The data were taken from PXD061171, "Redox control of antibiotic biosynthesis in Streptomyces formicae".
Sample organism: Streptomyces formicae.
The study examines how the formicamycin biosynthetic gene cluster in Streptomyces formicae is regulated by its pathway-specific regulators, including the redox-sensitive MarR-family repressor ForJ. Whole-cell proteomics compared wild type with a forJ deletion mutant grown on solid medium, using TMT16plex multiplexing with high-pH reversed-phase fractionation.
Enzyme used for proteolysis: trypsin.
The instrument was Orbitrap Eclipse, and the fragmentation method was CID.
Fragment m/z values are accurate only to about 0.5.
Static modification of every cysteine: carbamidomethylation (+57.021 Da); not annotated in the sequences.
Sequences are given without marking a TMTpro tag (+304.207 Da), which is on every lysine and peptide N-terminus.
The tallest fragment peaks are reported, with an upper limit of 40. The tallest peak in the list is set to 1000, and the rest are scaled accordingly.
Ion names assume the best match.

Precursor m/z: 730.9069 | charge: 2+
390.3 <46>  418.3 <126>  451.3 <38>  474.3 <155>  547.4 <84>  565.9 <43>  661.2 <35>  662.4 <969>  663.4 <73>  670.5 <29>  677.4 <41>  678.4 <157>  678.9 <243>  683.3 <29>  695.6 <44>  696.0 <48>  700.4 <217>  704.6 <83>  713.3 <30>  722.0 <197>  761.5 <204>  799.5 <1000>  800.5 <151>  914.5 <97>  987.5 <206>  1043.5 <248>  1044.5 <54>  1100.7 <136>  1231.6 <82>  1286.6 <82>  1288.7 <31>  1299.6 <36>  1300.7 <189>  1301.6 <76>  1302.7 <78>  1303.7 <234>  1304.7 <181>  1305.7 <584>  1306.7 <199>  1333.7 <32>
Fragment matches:
y3 +IWR: 474.3
y5 +PE: 700.4
y6 +V: 799.5
y7 +D: 914.5
y8 +E: 1043.5
b1 +I: 418.3
b2 +E: 547.4
b3 +D: 662.4
b4 +V: 761.5
b6 +PE: 987.5
b7 +I: 1100.7
b8 +W: 1286.6
y5-NH3: 683.3
a1: 390.3
prec-H2O++: 722.0
b3 iso1: 663.4
y6 iso1: 800.5
y8 iso1: 1044.5
Assignment: IEDVPEIWR [99%]
Molecular formula: C61[13C]7H106N14[15N]2O19
Theoretical neutral mass: 1459.7996 Da
Bonds covered: 7 of 8
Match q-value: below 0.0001
Source protein: assimilatory sulfite reductase (ferredoxin) (KY5_6347c, A0A291QIU5)
Taxon: Streptomyces formicae